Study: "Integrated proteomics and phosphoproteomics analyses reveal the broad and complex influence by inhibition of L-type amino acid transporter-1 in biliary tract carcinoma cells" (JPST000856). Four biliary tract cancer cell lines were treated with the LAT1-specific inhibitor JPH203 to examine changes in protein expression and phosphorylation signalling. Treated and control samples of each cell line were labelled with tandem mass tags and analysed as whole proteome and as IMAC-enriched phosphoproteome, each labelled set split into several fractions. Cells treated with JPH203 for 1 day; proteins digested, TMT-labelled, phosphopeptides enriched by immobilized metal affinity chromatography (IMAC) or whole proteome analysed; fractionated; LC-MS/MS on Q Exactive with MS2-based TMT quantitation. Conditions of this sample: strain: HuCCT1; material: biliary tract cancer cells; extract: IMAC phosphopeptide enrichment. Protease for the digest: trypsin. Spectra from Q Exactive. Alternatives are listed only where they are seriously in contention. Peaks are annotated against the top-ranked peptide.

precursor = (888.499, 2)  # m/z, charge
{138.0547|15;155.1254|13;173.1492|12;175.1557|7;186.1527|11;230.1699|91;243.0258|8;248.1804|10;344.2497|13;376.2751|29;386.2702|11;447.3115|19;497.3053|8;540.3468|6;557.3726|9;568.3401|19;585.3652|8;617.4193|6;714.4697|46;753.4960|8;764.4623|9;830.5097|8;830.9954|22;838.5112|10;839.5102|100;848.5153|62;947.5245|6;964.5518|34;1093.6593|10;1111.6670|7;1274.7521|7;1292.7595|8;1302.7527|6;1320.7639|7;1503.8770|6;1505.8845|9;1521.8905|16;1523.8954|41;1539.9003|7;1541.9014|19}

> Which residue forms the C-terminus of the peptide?
Lysine (K)

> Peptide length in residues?
It has 14 residues.

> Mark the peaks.
y1+: 376.2751
y2+: 447.3115
y4+: 617.4193
y5+: 714.4697
b1+: 386.2702
b4+: 585.3652
b7+: 838.5112
y10-H3PO4+: 1093.6593
y13-H3PO4+: 1292.7595
b3-NH3+: 497.3053
b4-NH3+: 568.3401
b6-NH3+: 764.4623
b9-H3PO4+: 964.5518
b13-H3PO4+: 1302.7527
a4+: 557.3726
parent-H3PO4++: 839.5102
intact tag: 230.1699

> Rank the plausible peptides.
[TMT6plex]-RAGAPVGGS[Phospho]PGLAK[TMT6plex] (prob. 0.99)